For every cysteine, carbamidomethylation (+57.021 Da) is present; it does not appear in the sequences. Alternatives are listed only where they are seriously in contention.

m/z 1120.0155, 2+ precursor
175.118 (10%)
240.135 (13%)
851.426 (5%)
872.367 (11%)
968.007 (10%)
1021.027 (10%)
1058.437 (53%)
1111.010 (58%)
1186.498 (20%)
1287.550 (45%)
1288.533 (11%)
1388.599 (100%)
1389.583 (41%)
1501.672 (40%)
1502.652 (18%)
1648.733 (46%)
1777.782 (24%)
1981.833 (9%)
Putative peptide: EKGFEFLTTQGEMSQGMYR (prob. 99%)
Modified residues: none
Formula: C97H147N25O32S2
Protein match: ATPase AAA-type core domain-containing protein (PP_0640, Q88Q58)
Location: 247-265
Precursor neutral mass: 2238.016 Da
Residues whose order the peaks leave open: E1-F4, G11-E12, M13-Y18
Assigned peaks:
175.118 (10%) "y1"
240.135 (13%) "b2-H2O"
851.426 (5%) "b7"
872.367 (11%) "y7"
968.007 (10%) "unassigned"
1021.027 (10%) "unassigned"
1058.437 (53%) "y9"
1111.010 (58%) "parent-H2O++"
1186.498 (20%) "y10"
1287.550 (45%) "y11"
1288.533 (11%) "unassigned"
1388.599 (100%) "y12"
1389.583 (41%) "unassigned"
1501.672 (40%) "y13"
1502.652 (18%) "unassigned"
1648.733 (46%) "y14"
1777.782 (24%) "y15"
1981.833 (9%) "unassigned"

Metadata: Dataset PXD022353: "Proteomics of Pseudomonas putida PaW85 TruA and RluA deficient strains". Derived from Pseudomonas putida KT2440. Recorded for this sample: strain: PaW85 (KT2440 isogenic); material: whole cells; genotype: truA deletion; medium: M9 glucose + casamino acids; time: mid-log phase. Proteolysis: trypsin. Instrument used: LTQ Orbitrap XL.